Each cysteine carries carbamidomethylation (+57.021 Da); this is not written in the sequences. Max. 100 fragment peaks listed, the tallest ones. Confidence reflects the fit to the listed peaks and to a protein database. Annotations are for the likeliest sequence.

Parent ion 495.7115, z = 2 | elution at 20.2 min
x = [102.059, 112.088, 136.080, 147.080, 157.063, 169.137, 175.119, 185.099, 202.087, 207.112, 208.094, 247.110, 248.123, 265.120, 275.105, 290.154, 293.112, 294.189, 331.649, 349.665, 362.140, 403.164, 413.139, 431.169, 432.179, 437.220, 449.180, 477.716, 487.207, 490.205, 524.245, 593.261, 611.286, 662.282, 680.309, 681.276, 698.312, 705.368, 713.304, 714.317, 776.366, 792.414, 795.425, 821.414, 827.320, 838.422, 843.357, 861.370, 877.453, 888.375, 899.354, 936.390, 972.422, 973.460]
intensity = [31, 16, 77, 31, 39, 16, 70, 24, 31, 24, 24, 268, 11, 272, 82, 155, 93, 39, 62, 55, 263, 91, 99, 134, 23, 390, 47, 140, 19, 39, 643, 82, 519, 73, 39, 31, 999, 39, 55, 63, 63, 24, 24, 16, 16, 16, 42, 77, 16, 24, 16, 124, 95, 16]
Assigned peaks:
y1 +R: 175.119
y3 +FD: 437.220
y4 +S: 524.245
y5 +S: 611.286
y6 +S: 698.312
y6(2+): 349.665
y7 +Y: 861.370
b2 +EY: 293.112
y5-H2O: 593.261
y6-H2O: 680.309
y6-NH3: 681.276
y7-H2O: 843.357
b2-H2O: 275.105
b3-H2O: 362.140
a2: 265.120
p-NH3(2+): 487.207
imm(R-NH3): 112.088
Ranked matches: {"EYSSSFDR": "99%"}
Molecular formula: C42H59N11O17
Theoretical neutral mass: 989.4090 Da
Error: -0.6 ppm
Measured neutral mass: 989.408 Da
Residues the ladder does not order: F6-D7

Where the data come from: Proteolysis was carried out with trypsin.